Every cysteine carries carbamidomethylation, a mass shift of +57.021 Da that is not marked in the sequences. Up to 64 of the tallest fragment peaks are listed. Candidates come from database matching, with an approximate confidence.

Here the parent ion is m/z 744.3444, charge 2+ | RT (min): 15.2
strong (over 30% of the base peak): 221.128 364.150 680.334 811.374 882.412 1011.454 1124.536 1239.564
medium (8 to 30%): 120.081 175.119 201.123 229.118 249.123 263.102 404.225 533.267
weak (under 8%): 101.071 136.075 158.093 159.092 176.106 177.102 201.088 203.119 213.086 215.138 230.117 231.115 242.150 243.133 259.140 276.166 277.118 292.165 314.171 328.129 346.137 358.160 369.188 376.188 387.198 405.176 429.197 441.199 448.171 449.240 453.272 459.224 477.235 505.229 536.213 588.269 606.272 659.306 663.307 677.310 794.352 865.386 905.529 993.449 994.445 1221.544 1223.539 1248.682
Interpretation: TFDLEAMFEQTR (99%)
Calculated mass: 1486.6762 Da
Matched intensity: 95%
Backbone bonds with an ion: 10 of 11
Neutral mass: 1486.674 Da
Peak annotations:
101.07: imm Q
120.08: imm F
158.09: y(1)-NH3
175.12: y(1)
201.09: internal EA
201.12: internal DL-CO
215.14: internal LE-CO
221.13: a(2)
229.12: internal DL
231.12: b(2)-H2O
243.13: internal LE
249.12: b(2)
259.14: y(2)-NH3
263.10: internal FD
276.17: y(2)
277.12: internal FE
314.17: internal LEA
346.14: b(3)-H2O
358.16: internal DLE
364.15: b(3)
376.19: internal FDL
387.20: y(3)-NH3
404.23: y(3)
405.18: internal FEQ
429.20: internal DLEA
449.24: a(4)
459.22: b(4)-H2O
477.24: b(4)
505.23: internal FDLE
533.27: y(4)
536.21: internal MFEQ
588.27: b(5)-H2O
606.27: b(5)
659.31: b(6)-H2O
663.31: y(5)-NH3
677.31: b(6)
680.33: y(5)
794.35: y(6)-NH3
811.37: y(6)
865.39: y(7)-NH3
882.41: y(7)
993.45: y(8)-H2O
1011.45: y(8)
1124.54: y(9)
1221.54: y(10)-H2O
1239.56: y(10)

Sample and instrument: Recorded for this sample: material: cells. Digest: trypsin. Acquisition was done on Orbitrap Fusion Lumos.